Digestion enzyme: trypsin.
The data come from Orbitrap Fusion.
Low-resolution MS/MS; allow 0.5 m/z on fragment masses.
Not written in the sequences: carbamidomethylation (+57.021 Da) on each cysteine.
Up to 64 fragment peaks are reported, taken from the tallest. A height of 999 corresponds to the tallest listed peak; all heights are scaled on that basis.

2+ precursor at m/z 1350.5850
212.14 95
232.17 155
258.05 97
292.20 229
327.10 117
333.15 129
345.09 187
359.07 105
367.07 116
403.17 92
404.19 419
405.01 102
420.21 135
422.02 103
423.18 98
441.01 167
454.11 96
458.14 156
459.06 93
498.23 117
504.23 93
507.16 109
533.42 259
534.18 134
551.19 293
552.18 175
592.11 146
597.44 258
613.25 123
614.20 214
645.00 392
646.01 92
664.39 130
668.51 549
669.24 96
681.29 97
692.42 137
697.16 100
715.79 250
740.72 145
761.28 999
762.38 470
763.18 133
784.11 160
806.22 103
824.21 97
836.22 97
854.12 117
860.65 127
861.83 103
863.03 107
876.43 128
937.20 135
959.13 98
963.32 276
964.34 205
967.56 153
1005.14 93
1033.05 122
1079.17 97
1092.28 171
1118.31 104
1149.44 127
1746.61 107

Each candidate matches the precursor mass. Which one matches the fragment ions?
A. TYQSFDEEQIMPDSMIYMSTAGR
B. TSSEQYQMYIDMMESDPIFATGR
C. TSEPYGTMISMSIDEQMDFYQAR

Answer: B
The counts of b and y ions that match are 3 for A, 12 for B and 2 for C.

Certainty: 99%
Identified fragments: {"y2": 232.17, "b3-H2O": 258.05, "y3": 333.15, "y4": 404.19, "y5": 551.19, "y6": 664.39, "y7": 761.28, "y7 iso1": 762.38, "b7-H2O": 806.22, "b7": 824.21, "y8": 876.43, "b8-H2O": 937.20, "y9": 963.32, "y9 iso1": 964.34, "y10": 1092.28, "b9": 1118.31}